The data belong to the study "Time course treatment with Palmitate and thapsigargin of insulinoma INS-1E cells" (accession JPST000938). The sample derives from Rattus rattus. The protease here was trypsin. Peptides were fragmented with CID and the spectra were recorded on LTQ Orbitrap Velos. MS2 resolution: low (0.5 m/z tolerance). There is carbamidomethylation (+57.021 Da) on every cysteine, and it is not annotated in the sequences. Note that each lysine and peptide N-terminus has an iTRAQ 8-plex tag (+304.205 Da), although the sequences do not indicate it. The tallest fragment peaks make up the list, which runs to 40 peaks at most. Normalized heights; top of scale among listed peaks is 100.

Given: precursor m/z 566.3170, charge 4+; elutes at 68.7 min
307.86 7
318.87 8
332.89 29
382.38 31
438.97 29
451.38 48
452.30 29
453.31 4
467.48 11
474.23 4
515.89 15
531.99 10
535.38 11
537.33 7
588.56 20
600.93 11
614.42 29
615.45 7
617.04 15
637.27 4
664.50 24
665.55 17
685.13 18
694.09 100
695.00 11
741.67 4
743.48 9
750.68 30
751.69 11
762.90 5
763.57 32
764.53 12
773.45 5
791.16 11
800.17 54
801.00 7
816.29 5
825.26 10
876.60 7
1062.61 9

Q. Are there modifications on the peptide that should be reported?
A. Yes (oxidation on M1).

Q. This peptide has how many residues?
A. Length: 15 residues.

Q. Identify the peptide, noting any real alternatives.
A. M[Oxidation]IVVLGEIGGTEEYK
Reliability: 99%

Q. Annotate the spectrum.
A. [(451.38, "y1"), (614.42, "y2"), (307.86, "y2^2"), (743.48, "y3"), (515.89, "y6^2"), (600.93, "y8^2"), (694.09, "y10^2"), (750.68, "y11^2"), (800.17, "y12^2"), (664.50, "b3"), (332.89, "b3^2"), (763.57, "b4"), (382.38, "b4^2"), (876.60, "b5"), (438.97, "b5^2"), (467.48, "b6^2"), (1062.61, "b7"), (531.99, "b7^2"), (588.56, "b8^2"), (617.04, "b9^2"), (825.26, "b13^2"), (535.38, "y7-H2O^2"), (685.13, "y10-H2O^2"), (741.67, "y11-H2O^2"), (791.16, "y12-H2O^2"), (537.33, "a2"), (615.45, "y2+i"), (764.53, "b4+i")]